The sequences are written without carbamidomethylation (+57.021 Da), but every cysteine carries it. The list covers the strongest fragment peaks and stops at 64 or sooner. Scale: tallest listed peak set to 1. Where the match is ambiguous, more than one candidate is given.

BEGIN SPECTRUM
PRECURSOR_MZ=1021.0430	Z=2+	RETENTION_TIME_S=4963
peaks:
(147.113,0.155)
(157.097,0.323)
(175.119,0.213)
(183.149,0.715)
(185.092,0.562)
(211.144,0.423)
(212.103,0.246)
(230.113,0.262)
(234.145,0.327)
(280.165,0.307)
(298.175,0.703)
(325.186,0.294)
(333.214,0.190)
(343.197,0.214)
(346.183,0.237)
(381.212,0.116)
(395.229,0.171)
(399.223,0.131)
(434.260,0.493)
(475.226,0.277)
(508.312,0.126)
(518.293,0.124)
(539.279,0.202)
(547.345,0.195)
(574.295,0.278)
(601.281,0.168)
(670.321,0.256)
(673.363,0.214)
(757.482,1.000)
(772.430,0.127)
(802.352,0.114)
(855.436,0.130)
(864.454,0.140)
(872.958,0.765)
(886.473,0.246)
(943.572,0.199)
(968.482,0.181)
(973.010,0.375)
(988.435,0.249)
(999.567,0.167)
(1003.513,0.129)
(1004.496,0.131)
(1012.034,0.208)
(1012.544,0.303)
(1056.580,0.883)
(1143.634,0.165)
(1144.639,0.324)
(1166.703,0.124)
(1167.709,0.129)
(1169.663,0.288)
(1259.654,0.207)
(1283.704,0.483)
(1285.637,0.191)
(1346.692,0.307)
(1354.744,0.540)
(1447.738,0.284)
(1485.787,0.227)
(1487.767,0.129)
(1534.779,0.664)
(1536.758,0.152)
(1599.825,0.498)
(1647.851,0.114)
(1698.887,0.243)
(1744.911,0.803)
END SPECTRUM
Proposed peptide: QTIVNMANLGLNVVVEGNR
Assignment confidence: confident
Modified residues: none | Chemical formula: C86H149N27O28S | Explained intensity: 37% | Bond coverage: 16 of 18 | Species: Nasonia vitripennis | Precursor neutral mass: 2040.071 Da | Order not shown by the fragments: Q1-T2, G17-N18
Assigned peaks:
1056.580 y10+
1354.744 y13+
1599.825 y15+
1283.704 y12+
1012.544 parent-H2O++ isotope
325.186 b3-H2O+
1169.663 y11+
574.295 y5+
475.226 y4+
230.113 b2+
670.321 b6-NH3+
212.103 b2-H2O+
886.473 y8+
1698.887 y16+
346.183 y3+
1485.787 y14+
343.197 b3+
673.363 y6+
175.119 y1+
1012.034 parent-H2O++
539.279 b5-NH3+
968.482 b9-NH3+
999.567 y9+
772.430 y7+
Probably mixed in: SPIPISTSDSNWPLLTVSK/2 at m/z 1021.54, with y1+ 147.113, b2+ 185.092, y2+ 234.145, b3+ 298.175, y3+ 333.214, b4+ 395.229, y4+ 434.260, b5+ 508.312, y5+ 547.345, y7+ 757.482, y10+ 1144.639, y11+ 1259.654, y12+ 1346.692, y13+ 1447.738, y14+ 1534.779, y15+ 1647.851, y16+ 1744.911

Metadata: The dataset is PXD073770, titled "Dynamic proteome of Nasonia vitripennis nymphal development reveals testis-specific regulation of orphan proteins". The specimen is from Nasonia vitripennis. The proteins had been digested by trypsin. Analysis was carried out on Q Exactive HF.